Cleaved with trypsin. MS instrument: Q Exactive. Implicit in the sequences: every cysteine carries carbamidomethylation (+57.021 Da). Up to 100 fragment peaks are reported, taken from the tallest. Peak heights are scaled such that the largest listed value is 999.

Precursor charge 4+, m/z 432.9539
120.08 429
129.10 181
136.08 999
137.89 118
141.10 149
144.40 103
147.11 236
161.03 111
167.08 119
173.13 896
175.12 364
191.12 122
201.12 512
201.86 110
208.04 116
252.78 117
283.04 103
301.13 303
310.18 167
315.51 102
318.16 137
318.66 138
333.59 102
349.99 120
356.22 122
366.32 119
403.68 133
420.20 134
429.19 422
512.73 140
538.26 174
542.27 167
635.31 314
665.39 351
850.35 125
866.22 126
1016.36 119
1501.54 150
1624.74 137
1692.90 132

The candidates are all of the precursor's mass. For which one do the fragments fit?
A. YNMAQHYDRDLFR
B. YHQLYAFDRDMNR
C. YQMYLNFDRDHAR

B = YHQLYAFDRDMNR.

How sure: near certain, 99%
Peak assignments:
120.08 Imm-F
136.08 Imm-Y
175.12 y1
301.13 b2
403.68 y6²⁺
420.20 y3
429.19 b3
512.73 y8²⁺
542.27 b4